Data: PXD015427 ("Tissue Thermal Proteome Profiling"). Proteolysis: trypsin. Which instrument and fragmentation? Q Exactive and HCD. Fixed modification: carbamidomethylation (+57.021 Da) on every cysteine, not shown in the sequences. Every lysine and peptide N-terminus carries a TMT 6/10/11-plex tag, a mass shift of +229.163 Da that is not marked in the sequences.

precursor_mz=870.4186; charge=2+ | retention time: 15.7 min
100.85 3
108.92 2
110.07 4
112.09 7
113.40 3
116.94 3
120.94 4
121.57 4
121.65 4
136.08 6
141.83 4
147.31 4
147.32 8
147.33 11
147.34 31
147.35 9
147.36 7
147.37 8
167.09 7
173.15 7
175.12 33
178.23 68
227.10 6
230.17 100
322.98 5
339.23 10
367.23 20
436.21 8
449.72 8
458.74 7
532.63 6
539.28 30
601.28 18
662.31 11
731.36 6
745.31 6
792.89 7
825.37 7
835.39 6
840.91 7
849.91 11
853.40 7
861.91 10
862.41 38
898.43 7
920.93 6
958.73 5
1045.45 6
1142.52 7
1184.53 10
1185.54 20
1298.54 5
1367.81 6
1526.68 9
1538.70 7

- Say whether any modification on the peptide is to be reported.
  No, none.

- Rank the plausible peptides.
  #1 HGDGYRYPESSSR: 99%

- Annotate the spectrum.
  intact tag	230.17
y1+	175.12
b3+	539.28
b1+	367.23
y10++	601.28
y6+	662.31
y10-NH3+	1184.53
a1+	339.23
prec-NH3++	861.91
y4+	436.21
b6-NH3++	449.72
immonium R-NH3	112.09
y7+	825.37
b6-NH3+	898.43
immonium Y	136.08
immonium H	110.07

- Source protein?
  ATP-dependent RNA helicase DDX42 (Ddx42, A0A8I5ZLP6), residues 889 to 901.

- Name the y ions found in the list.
  y1, y4, y6, y7 and y10.